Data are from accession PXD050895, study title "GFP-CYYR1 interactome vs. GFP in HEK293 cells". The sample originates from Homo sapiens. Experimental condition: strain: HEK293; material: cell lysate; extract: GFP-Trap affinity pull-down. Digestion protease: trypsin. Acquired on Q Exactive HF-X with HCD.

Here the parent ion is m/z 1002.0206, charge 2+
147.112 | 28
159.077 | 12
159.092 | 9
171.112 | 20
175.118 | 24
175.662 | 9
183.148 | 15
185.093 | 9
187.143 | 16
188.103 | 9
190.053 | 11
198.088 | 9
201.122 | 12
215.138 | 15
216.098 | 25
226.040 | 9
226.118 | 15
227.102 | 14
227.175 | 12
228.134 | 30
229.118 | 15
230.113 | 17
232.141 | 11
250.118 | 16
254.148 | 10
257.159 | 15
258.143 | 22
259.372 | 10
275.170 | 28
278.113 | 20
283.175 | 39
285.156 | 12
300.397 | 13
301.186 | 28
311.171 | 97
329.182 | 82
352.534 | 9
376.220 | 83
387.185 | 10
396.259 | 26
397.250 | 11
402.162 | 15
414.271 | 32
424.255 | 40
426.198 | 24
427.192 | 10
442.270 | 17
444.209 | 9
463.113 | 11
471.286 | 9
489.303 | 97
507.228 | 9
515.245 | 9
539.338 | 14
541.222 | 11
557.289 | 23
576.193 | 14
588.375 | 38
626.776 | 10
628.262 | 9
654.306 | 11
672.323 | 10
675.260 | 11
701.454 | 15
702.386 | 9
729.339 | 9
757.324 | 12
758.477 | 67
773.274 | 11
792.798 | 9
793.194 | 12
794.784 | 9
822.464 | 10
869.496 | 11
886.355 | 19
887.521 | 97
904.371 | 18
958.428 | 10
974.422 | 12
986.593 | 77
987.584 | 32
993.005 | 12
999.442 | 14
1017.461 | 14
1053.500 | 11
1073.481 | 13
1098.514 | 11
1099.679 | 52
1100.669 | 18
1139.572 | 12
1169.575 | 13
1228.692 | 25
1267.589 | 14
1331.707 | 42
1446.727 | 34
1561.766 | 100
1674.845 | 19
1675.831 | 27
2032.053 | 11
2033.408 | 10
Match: LGGTIDDCELVEGLVLTQK
Certainty: firm
Not ruled out: none found
Mods: none
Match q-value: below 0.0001
Taxon: Homo sapiens
Interpreted peaks:
147.112,y1
275.170,y2
376.220,y3
489.303,y4
588.375,y5
701.454,y6
758.477,y7
887.521,y8
986.593,y9
1099.679,y10
1228.692,y11
1331.707,y12
1446.727,y13
1561.766,y14
1674.845,y15
171.112,b2
228.134,b3
329.182,b4
442.270,b5
557.289,b6
672.323,b7
904.371,b9
1017.461,b10
257.159,y2-H2O
258.143,y2-NH3
471.286,y4-H2O
869.496,y8-H2O
311.171,b4-H2O
424.255,b5-H2O
654.306,b7-H2O
757.324,b8-H2O
886.355,b9-H2O
999.442,b10-H2O
1098.514,b11-H2O
301.186,a4
414.271,a5
993.005,prec-H2O^2
159.077,int GT
187.143,int TI-CO
198.088,int GGT-H2O
201.122,int ID-CO
215.138,int TI
216.098,int GGT
229.118,int ID
230.113,int TQ
387.185,int GTID
463.113,int DDCE